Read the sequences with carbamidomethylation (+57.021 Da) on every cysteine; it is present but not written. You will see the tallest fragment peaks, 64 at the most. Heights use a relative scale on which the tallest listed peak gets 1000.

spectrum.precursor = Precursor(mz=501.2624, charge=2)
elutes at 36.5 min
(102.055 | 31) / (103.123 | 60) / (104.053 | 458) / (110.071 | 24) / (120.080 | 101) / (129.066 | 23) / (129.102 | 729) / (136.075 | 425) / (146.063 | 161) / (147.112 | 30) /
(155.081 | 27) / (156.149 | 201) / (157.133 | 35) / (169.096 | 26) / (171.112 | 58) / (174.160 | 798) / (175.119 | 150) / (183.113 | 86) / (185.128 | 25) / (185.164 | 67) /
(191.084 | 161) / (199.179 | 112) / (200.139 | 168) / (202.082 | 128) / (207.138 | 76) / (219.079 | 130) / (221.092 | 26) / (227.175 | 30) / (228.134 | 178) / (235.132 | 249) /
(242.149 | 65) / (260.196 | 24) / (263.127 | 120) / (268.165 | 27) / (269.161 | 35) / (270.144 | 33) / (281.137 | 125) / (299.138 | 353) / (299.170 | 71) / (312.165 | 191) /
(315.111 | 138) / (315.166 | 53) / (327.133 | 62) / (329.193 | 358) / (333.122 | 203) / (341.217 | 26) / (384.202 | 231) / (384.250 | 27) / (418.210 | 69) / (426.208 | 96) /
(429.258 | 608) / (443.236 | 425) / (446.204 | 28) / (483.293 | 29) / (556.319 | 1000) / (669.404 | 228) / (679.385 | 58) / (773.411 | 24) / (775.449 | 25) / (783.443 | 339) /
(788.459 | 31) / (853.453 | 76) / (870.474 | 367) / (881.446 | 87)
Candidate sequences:
#1 MSNILNPGR, probability 99%
Mods: none | Chemical formula: C41H72N14O13S | Calculated mass: 1000.5124 Da | Intensity explained: 49% | Bond coverage: 7 of 8 | Measured neutral mass: 1000.510 Da | Residues whose order the peaks leave open: P7-G8
Peak assignments: 556.319 y5, 104.053 M immonium, 443.236 y4, 870.474 y8, 329.193 y3, 783.443 y7, 669.404 y6, 333.122 b3, 312.165 y3-NH3, 228.134 NI internal, 200.139 NI-CO internal, 191.084 a2, 175.119 y1, 315.111 b3-H2O, 219.079 b2, 202.082 SN internal, 199.179 IL-CO internal, 426.208 y4-NH3, 853.453 y8-NH3, 418.210 a4, 315.166 SNI internal, 227.175 IL internal, 446.204 b4, 155.081 PG internal, 341.217 NIL internal

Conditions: Proteins were proteolysed with trypsin. Spectra were acquired on Q Exactive.